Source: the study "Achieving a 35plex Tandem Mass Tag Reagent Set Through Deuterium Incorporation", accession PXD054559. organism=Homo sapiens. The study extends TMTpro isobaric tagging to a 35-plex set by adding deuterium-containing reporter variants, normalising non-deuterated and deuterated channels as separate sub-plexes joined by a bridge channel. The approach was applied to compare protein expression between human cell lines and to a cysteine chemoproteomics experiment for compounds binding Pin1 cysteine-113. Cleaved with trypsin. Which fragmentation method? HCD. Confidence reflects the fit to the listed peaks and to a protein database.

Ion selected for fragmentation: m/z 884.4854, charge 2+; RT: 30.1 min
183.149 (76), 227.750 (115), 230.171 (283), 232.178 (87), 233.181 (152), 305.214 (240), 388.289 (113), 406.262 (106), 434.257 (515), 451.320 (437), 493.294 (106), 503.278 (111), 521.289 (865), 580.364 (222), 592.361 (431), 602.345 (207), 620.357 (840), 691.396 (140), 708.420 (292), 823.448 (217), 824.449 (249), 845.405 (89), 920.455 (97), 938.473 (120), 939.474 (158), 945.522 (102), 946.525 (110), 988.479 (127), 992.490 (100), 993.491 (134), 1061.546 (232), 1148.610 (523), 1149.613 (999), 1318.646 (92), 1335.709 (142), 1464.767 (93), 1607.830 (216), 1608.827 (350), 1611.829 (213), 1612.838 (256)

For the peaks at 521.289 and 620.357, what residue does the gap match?
The distance between the peaks is 99.068, which fits the residue mass of valine (V), 99.068.

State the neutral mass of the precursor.
Evaluating 2 × (m/z − 1.00728) gives 1766.956 Da.

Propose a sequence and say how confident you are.
[+304.2071]-ESVPLDDQEK[+304.2071]
Confidence: 99%

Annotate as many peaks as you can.
ion	m/z
tag ion	305.214
a1	406.262
b1	434.257
y1	451.320
a2	493.294
b2-H2O	503.278
b2	521.289
y2	580.364
a3	592.361
b3-H2O	602.345
b3	620.357
y3-NH3	691.396
y3	708.420
y4	823.448
y5	938.473
b6	945.522
b6+i	946.525
y7	1148.610

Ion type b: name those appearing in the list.
b1, b2, b3 and b6.

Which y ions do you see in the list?
y1, y2, y3, y4, y5 and y7.